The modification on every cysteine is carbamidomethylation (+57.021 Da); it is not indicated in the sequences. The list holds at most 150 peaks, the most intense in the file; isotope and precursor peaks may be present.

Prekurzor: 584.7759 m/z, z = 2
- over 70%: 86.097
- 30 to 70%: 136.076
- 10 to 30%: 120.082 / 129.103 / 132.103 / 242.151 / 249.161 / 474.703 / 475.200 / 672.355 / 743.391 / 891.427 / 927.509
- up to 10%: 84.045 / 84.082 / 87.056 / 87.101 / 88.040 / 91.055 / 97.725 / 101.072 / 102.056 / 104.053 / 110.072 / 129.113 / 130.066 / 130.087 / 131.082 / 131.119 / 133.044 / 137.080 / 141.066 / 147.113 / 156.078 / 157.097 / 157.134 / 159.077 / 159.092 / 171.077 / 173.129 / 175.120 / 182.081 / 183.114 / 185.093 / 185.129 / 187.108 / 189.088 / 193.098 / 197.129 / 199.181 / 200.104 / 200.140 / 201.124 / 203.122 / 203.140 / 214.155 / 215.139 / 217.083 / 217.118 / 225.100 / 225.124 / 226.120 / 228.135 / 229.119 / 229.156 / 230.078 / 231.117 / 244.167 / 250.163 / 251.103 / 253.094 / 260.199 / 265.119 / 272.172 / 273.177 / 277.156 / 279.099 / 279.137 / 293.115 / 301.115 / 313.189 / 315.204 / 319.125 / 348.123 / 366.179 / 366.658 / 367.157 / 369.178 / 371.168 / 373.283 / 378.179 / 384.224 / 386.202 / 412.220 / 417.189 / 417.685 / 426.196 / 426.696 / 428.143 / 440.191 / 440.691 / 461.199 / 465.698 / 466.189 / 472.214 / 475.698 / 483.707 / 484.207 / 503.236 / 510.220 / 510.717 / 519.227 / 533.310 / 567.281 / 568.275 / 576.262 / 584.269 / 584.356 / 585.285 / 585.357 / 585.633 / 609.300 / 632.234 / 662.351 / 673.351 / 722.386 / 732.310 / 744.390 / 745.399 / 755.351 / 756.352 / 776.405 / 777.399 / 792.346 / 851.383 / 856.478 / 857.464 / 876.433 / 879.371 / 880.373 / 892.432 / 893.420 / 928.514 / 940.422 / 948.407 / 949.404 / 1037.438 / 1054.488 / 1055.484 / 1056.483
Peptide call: NYDNECLLK
Reliability: 0.99
Chemical formula: C49H77N13O18S | Calculated mass: 1167.5230 Da | Order not fixed by the main ion series: none
Ion assignments: 86.10 -> Imm-L/I, 136.08 -> Imm-Y, 891.43 -> y7, 129.10 -> y1-H2O, 84.08 -> Imm-K-NH3, 1054.49 -> y8, 892.43 -> y7 iso1, 147.11 -> y1, 1055.48 -> y8 iso1, 776.41 -> y6, 84.05 -> Imm-E-H2O, 87.06 -> a1, 130.09 -> y1-NH3, 87.10 -> Imm-L/I iso1, 102.06 -> Imm-E, 137.08 -> Imm-Y iso1, 533.31 -> y4, 662.35 -> y5, 1056.48 -> y8 iso2, 519.23 -> y8-NH3²⁺, 260.20 -> y2, 88.04 -> Imm-D, 133.04 -> Imm-C(cam), 576.26 -> precursor-NH3²⁺, 373.28 -> y3

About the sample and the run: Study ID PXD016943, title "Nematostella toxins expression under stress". Organism(s): Nematostella vectensis. Sample conditions: material: whole polyps (3 females pooled); strain: North Carolina population; treatment: control (20 °C, normal conditions). The peptides result from digestion with trypsin. Instrument and fragmentation method: Q Exactive, HCD.